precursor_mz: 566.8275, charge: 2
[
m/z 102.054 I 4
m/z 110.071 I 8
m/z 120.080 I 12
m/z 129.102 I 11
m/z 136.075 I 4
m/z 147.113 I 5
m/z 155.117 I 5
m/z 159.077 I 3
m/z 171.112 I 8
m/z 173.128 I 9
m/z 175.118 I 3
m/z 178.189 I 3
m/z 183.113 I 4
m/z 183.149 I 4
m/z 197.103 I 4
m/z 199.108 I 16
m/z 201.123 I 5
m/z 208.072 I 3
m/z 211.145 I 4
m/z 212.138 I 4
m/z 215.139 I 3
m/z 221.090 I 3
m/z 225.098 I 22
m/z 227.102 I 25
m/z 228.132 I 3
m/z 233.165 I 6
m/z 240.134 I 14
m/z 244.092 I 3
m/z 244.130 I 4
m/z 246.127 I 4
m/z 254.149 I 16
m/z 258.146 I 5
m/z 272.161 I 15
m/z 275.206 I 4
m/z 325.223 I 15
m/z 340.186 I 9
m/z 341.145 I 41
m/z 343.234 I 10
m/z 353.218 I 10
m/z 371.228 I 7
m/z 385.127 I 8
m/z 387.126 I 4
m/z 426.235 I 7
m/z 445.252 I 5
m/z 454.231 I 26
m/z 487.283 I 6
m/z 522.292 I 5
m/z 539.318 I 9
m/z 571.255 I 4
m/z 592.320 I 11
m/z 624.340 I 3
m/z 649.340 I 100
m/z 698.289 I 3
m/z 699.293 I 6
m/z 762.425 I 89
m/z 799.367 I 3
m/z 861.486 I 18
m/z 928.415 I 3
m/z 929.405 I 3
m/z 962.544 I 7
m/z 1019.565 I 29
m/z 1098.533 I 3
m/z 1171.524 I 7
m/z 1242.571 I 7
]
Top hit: IGTVLGFNVGR (very strong)
PTMs: none
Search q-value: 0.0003
Stretches of unproven order: N8-G10
Ion assignments:
649.340 → y6
762.425 → y7
1019.565 → y10
861.486 → y8
254.149 → b3-H2O
272.161 → b3
240.134 → internal-GTV-H2O
120.080 → imm F
592.320 → y5
353.218 → b4-H2O
343.234 → a4
173.128 → internal-TV-CO
171.112 → b2
962.544 → y9
371.228 → b4
445.252 → y4
201.123 → internal-TV
258.146 → internal-GTV
183.113 → internal-TV-H2O
175.118 → y1
159.077 → internal-GT

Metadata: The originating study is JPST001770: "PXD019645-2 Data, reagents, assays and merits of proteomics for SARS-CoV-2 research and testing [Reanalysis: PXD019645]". The digest was prepared with trypsin. The mass spectrometer used for acquisition was Orbitrap Fusion Lumos.